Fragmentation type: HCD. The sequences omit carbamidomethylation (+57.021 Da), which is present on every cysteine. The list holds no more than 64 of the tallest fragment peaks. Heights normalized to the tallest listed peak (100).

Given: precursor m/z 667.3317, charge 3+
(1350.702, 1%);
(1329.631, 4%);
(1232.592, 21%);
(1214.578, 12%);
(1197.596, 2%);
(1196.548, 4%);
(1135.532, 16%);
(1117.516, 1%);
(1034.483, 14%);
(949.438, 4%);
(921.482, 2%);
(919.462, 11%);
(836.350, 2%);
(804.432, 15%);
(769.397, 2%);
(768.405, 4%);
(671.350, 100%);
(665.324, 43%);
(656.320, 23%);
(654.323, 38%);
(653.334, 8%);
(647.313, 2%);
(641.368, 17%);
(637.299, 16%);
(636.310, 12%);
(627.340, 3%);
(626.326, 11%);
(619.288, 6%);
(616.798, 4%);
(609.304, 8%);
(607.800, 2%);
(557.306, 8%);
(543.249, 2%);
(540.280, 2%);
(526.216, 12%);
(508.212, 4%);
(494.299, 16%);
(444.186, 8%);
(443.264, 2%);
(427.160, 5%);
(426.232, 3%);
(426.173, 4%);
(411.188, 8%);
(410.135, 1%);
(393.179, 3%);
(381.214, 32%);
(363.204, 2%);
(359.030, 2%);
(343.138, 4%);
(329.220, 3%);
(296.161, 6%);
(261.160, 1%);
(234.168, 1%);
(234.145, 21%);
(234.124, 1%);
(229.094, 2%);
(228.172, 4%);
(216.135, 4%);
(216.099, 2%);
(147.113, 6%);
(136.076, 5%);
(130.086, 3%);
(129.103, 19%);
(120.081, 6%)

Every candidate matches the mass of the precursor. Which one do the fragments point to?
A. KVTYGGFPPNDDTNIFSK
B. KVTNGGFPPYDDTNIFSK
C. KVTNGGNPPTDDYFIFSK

C. Matched b and y ions stand at 6 for A, 8 for B and 20 for C.

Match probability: 99%
Peaks accounted for: imm F = 120.081; y1-H2O = 129.103; y1-NH3 = 130.086; imm Y = 136.076; y1 = 147.113; int. TN = 216.099; y2-H2O = 216.135; b2 = 228.172; int. NGG = 229.094; y2 = 234.145; int. FI = 261.160; int. PPT = 296.161; b3 = 329.220; int. NGGN = 343.138; y3-H2O = 363.204; y3 = 381.214; int. PPTD = 411.188; b4-NH3 = 426.232; b4 = 443.264; y4 = 494.299; int. PPTDD = 526.216; b6-NH3 = 540.280; b6 = 557.306; y10++ = 616.798; y5 = 641.368; b7-H2O = 653.334; b7-NH3 = 654.323; y11-H2O++ = 656.320; y11++ = 665.324; b7 = 671.350; b8 = 768.405; y6 = 804.432; y7 = 919.462; y8 = 1034.483; y9-H2O = 1117.516; y9 = 1135.532; b12 = 1196.548; y10-H2O = 1214.578; y10 = 1232.592; y11 = 1329.631